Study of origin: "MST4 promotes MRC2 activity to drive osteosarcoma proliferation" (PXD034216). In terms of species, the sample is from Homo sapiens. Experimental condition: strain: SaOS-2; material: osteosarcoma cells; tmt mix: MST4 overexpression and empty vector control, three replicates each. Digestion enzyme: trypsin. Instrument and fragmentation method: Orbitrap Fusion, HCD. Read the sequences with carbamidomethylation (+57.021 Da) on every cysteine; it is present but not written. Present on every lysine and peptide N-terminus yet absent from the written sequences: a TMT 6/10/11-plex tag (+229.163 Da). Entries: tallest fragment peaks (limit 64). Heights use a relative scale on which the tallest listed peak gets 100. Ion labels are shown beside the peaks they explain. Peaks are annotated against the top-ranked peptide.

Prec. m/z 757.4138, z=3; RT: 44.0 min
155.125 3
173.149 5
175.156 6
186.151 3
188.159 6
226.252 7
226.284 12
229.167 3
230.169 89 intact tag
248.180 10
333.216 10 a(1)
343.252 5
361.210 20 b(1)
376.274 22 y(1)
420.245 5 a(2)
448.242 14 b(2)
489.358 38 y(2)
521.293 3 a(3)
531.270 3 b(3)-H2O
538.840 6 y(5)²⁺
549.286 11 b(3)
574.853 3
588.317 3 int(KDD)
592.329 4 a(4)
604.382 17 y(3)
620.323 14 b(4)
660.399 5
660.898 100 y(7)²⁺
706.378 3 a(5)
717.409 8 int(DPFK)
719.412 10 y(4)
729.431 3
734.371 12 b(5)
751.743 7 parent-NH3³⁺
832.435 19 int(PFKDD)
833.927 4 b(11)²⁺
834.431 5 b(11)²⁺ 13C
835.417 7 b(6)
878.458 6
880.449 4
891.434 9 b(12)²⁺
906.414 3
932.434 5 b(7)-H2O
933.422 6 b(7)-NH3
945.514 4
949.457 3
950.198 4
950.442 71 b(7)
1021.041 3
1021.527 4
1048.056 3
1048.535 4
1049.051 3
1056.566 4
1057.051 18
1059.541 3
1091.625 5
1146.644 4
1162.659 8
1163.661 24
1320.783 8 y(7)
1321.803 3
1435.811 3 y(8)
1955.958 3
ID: MSTANTDPFKDDLK
Estimated confidence: high, 99%
Modified residues: only the fixed ones
Formula: C91[13C]12H167N20[15N]3O31S
Precursor mass error: -1.6 ppm
Matched intensity: 74%
Protein: Gamma-tubulin complex component 2 (TUBGCP2, Q9BSJ2)
Order taken from the database: P8-F9